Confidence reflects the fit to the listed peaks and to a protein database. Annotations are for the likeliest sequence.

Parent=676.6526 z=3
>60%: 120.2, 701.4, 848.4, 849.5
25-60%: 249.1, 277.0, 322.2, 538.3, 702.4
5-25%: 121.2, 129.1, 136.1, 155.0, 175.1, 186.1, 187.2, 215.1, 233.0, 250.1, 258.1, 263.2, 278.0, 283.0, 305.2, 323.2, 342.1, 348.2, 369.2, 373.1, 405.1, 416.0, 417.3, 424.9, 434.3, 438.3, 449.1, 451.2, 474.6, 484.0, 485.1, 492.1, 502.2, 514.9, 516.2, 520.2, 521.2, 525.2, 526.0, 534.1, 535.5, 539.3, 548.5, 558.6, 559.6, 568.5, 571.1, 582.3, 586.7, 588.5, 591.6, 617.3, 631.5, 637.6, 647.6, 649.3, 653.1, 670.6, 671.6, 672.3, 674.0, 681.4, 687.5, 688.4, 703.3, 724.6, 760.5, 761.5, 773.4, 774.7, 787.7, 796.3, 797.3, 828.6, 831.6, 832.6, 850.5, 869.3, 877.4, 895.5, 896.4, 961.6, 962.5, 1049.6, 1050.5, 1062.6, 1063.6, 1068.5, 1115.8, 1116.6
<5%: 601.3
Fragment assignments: 120.2: Imm-F | 136.1: Imm-Y | 175.1: y(1)+ | 249.1: a(2)+ | 277.0: b(2)+ | 322.2: y(2)+ | 348.2: b(3)+ | 405.1: b(4)+ | 451.2: y(3)+ | 516.2: b(5)-H2O+ | 525.2: b(10)-H2O++ | 534.1: b(5)+ or b(10)++ | 538.3: y(4)+ | 670.6: prec-H2O+++ | 681.4: b(6)+ | 701.4: y(5)+ | 702.4: y(5)+ iso1 | 796.3: b(7)+ | 848.4: y(6)+ | 895.5: b(8)+ | 896.4: b(8)+ iso1 | 961.6: y(7)+ | 1062.6: y(8)+
ID: FEAGEFDVATLFYSEFR
Match confidence: 99%
PTMs: none | Calculated mass: 2026.9313 Da | Bond coverage: 14 of 16 | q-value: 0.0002 | Precursor neutral mass: 2026.936 Da | Residues whose order the peaks leave open: F1-E2, E5-F6

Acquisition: The biological source of the sample is Methylorubrum extorquens PA1. Experimental condition: strain: PA1; material: bacterial cells. Proteolysis was carried out with trypsin. Spectra were acquired by HCD fragmentation; the instrument was Orbitrap Fusion. Expect fragment mass errors of up to 0.5 m/z.